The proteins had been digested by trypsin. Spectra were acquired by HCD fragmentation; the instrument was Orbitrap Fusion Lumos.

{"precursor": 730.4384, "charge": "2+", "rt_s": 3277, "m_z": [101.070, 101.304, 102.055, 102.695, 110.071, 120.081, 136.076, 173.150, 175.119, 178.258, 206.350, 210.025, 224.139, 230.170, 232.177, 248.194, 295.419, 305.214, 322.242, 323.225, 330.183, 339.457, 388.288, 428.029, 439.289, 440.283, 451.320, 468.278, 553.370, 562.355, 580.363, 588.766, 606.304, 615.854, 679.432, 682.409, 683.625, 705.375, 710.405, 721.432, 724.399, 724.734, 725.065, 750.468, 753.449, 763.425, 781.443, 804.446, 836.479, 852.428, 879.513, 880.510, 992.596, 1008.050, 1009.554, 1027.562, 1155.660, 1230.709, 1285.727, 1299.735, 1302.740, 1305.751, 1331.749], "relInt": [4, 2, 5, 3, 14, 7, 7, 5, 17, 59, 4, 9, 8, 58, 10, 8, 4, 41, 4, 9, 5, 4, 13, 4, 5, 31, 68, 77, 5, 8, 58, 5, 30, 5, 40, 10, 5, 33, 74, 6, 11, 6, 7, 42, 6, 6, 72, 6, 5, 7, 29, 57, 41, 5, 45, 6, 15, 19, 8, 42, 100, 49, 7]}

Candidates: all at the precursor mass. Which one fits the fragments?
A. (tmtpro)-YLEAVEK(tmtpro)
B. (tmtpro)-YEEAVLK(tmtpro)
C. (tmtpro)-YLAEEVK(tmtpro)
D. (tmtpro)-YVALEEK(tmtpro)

A - (tmtpro)-YLEAVEK(tmtpro).

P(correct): 0.99
Peak assignments: 468.28 (b1); 710.41 (b3); 781.44 (b4); 451.32 (y1); 580.36 (y2); 880.51 (b5); 1009.55 (b6); 750.47 (y4); 992.60 (y6); 305.21 (cleaved tag); 679.43 (y3); 440.28 (a1); 879.51 (y5); 682.41 (a3); 562.36 (y2-H2O); 136.08 (Y immonium); 753.45 (a4); 721.43 (prec-H2O 2+); 763.43 (b4-H2O); 553.37 (a2); 102.06 (E immonium)